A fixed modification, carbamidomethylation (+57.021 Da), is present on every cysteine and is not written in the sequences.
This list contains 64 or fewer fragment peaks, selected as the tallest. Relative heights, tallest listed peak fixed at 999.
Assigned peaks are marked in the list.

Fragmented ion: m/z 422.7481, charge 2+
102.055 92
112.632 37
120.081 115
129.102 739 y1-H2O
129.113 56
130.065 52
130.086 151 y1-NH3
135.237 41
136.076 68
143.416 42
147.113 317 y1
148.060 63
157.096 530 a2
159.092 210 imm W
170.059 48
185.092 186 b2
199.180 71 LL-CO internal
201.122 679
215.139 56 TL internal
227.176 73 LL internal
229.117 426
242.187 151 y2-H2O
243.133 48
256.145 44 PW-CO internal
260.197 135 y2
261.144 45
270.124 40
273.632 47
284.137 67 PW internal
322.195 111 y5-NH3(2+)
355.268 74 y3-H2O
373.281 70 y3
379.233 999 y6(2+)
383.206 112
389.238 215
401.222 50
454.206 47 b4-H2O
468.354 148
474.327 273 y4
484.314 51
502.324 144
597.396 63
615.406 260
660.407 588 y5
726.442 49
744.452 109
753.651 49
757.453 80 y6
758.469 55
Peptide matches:
- SPWTLLK (prob. 0.99)
Mods: none
Chemical formula: C41H65N9O10
Error: -4.5 ppm
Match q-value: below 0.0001
Organism: Cricetulus griseus
Neutral mass: 843.482 Da
Residues whose order the peaks leave open: none

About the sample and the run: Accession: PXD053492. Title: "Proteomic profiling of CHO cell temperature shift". The sample was prepared from Cricetulus griseus. Conditions of this sample: strain: CHO-K1 (monoclonal antibody producing); material: cells; medium: SFM-II; treatment: temperature shift to 31 °C. The protease here was trypsin. The measurements used Orbitrap Eclipse as the mass spectrometer and HCD for fragmentation.